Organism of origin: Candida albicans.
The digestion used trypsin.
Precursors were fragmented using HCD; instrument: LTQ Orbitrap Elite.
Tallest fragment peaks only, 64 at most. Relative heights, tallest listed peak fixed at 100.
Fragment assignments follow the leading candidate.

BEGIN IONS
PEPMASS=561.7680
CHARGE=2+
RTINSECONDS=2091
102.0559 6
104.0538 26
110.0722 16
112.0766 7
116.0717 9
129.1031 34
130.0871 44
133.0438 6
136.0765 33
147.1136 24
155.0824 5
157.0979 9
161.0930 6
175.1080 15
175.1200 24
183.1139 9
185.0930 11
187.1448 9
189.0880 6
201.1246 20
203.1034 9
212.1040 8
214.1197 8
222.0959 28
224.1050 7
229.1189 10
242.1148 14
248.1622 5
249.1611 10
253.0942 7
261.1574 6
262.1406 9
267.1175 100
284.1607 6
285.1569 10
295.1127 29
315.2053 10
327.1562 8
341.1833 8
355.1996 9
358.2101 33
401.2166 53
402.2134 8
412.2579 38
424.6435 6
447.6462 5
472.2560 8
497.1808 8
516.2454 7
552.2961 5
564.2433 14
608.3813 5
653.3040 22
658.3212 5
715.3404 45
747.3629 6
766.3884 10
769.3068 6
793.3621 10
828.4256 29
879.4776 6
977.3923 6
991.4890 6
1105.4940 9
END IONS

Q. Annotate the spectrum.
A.
102.0559 → E immonium
104.0538 → M immonium
129.1031 → y1-H2O
130.0871 → y1-NH3
136.0765 → Y immonium
147.1136 → y1
212.1040 → internal NP
261.1574 → y2
267.1175 → a2
295.1127 → b2
341.1833 → y3-NH3
358.2101 → y3
472.2560 → y4
658.3212 → y6
715.3404 → y7
828.4256 → y8
991.4890 → y9

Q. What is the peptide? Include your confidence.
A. MYIGGENPNK (secure, 99%)

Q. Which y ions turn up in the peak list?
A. y1, y2, y3, y4, y6, y7, y8 and y9.

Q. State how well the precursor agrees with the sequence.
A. Compared with the calculated m/z (561.7660), the error amounts to +3.5 ppm.